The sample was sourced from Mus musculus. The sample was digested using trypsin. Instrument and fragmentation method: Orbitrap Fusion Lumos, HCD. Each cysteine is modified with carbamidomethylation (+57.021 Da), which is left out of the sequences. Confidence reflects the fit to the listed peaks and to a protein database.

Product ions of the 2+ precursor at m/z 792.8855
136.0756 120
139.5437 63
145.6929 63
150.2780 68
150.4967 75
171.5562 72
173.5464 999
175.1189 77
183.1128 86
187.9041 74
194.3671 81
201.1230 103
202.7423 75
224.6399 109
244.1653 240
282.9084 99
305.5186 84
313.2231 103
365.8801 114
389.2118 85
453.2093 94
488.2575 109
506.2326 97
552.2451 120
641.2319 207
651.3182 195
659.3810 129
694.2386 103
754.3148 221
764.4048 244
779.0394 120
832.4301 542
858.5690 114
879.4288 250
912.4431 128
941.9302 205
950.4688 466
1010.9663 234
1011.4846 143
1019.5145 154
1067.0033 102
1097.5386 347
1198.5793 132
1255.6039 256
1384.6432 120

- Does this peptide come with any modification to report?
  No, there is none to report.

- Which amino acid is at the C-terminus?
  The residue is arginine (R).

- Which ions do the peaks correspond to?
  * 175.1189 = y1 +R
* 488.2575 = y4 +QGQ
* 651.3182 = y5 +Y
* 764.4048 = y6 +I
* 879.4288 = y7 +D
* 950.4688 = y8 +A
* 1097.5386 = y9 +F
* 1198.5793 = y10 +T
* 1255.6039 = y11 +G
* 1384.6432 = y12 +E
* 201.1230 = b2 +IS
* 183.1128 = b2-18
* 136.0756 = Y immonium

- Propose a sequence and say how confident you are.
  ISEGTFADIYQGQR - 99%

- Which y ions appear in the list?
  y1, y4, y5, y6, y7, y8, y9, y10, y11 and y12.

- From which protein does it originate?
  Interleukin-1 receptor-associated kinase-like 2 (Irak2, Q8CFA1), residues 214 to 227.

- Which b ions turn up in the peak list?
  b2.